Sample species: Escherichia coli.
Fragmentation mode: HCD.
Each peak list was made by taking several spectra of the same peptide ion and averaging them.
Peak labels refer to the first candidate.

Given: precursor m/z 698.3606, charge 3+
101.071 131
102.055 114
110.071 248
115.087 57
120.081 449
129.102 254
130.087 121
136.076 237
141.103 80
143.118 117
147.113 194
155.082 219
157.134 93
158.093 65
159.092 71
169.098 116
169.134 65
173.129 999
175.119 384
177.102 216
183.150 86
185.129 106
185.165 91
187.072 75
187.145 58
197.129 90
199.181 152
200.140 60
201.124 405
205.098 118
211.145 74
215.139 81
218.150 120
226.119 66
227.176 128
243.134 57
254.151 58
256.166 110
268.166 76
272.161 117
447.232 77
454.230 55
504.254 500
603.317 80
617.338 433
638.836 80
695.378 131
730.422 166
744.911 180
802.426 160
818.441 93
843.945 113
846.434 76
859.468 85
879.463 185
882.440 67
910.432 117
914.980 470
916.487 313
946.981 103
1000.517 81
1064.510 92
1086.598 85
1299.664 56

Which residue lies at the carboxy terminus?
Arginine [R].

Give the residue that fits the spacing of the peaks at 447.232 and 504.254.
The peaks are 57.022 apart, matching glycine (G) with residue mass 57.021.

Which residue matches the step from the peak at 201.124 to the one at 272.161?
Measured gap 71.037 versus residue mass 71.037: a match to alanine (A).

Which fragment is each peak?
y1 +R at 175.119, y4 +GSQ at 447.232, y5 +G at 504.254, y6 +I at 617.338, y7 +I at 730.422, y8 +E at 859.468, y9 +G at 916.487, y11 +GI at 1086.598, y16²⁺ at 802.426, y19²⁺ +AAM(ox) at 946.981, b2 +TV at 201.124, b3 +A at 272.161, b9 at 910.432, b11 +PG at 1064.510, y1-NH3 at 158.093, y19-CH4SO²⁺ at 914.980, b3-H2O at 254.151, b9-CH4SO at 846.434, b11-CH4SO at 1000.517, b14-CH4SO at 1299.664, a2 at 173.129, a9 at 882.440, int AP-CO at 141.103, int PG at 155.082, int LA-CO at 157.134, int AP at 169.098, int LA at 185.129, int GE at 187.072, int II-CO at 199.181, int EI-CO at 215.139, int APG at 226.119, int II at 227.176, int EI at 243.134, int PGI at 268.166, int PGIGE at 454.230, immonium Q at 101.071, immonium E at 102.055

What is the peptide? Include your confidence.
1) TVAAM(ox)DVLAPGIGEIIGGSQR, carrying a sodium ion in place of a proton (+21.982 Da) at an undetermined site: 99%

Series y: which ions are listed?
y1, y4, y5, y6, y7, y8, y9, y11, y16 and y19.

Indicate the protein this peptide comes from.
Asparagine--tRNA ligase (asnS, P0A8M0), residues 376 to 396.